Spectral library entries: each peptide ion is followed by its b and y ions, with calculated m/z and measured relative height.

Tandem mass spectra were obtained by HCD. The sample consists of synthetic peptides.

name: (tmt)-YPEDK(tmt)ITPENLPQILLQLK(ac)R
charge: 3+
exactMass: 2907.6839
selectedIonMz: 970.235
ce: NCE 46
mzs: [393.234,734.356,175.119,1150.731,823.445,546.310,653.376,812.535,586.367,602.853,766.424,619.329,925.619,345.224,458.309,879.988,1603.953,1053.678,1091.614,1263.815,1204.698,490.286,1377.858]
intensities: [100,64,51,48,37,32,25,21,18,15,15,14,14,12,12,10,10,9,7,7,6,5,5]
assignment: ["b1+","b4+","y1+","y9+","b10++","b5++","b7++","y6+","y4+","b6++","b9++","b3+","y7+","y2+","y3+","b11++","y13+","y8+","b5+","y10+","b6+","b2+","y11+"]

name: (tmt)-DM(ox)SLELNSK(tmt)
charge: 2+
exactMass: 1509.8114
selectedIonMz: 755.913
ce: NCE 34
mzs: [345.197,690.435,463.308,577.351,376.276,819.477,932.561,1019.593,821.391,492.233,579.265,692.349,1166.629,934.475,1048.518,1135.550]
intensities: [100,68,63,61,53,37,33,29,26,16,14,13,11,9,9,5]
assignment: ["b1+","y4+","y2+","y3+","y1+","y5+","y6+","y7+","b5+","b2+","b3+","b4+","y8+","b6+","b7+","b8+"]

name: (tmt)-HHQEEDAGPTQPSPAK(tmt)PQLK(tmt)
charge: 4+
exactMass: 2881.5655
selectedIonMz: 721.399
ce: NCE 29
mzs: [712.456,567.262,620.413,714.471,503.233,1133.517,538.752,1076.496,663.929,666.312,730.342,1005.459,367.229,376.276,381.198,445.720,504.288,584.026,615.789,776.485,827.009,875.535,904.046,316.677,413.944,475.306,632.347,939.564]
intensities: [100,19,19,19,17,17,14,11,8,8,8,8,6,6,6,6,6,6,6,6,6,6,6,3,3,3,3,3]
assignment: ["y9++","b8++","y7++","y4+","b6++","b8+","b7++","b7+","y8++","b10++","b11++","b6+","b1+","y1+","b4++","b5++","b2+","y12+++","b9++","y10++","y11++","y12++","y13++","b3++","y7+++","y9+++","b3+","y14++"]